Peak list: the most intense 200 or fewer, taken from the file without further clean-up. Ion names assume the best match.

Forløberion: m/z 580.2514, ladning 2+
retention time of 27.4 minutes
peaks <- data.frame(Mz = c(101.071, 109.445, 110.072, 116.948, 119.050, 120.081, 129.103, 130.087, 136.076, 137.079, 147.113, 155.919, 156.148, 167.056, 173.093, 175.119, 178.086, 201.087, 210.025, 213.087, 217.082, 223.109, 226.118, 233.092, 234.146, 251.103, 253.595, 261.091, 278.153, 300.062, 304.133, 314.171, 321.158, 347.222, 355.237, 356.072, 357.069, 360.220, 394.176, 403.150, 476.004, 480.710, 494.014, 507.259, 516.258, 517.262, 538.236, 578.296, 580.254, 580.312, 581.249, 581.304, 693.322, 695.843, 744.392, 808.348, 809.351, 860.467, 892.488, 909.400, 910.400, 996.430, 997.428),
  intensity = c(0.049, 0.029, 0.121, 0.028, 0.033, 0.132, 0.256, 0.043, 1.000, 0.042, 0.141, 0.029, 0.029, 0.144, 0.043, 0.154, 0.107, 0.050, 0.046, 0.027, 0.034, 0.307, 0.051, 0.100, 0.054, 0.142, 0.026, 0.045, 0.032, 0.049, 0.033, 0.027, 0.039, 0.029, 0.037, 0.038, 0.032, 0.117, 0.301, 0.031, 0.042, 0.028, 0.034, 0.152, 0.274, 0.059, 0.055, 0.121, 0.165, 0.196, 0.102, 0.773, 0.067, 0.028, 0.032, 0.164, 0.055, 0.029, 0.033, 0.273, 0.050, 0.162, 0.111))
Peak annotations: y1 +K (147.11), y2 +S (234.15), y3 +C[+57.0215] (394.18), y4 +I (507.26), y5 +A (578.30), y6 +D (693.32), y7 +D (808.35), y8 +T (909.40), y9 +S (996.43), b2 +YS (251.10), y1-H2O (129.10), y1-NH3 (130.09), b2-H2O (233.09), a2 (223.11), precursor++ (580.25), int. TD (217.08), imm Y (136.08), imm Y M+1 (137.08), y7 M+1 (809.35), y8 M+1 (910.40), y9 M+1 (997.43)
Proposed sequence: YSTDDAIC[+57.0215]SK
ID confidence: 99%
Runners-up: none
Formula: C47H74N12O20S | Mass error: +1.7 ppm | Intensity explained: 53% | Protein match: Nuclear pore complex protein Nup155 (NUP155, O75694) | Residues: 867-876

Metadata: The sample originates from Homo sapiens. The sample: material: bladder tissue; method: LC-MS/MS, Q Exactive HF. Dissociation method: HCD.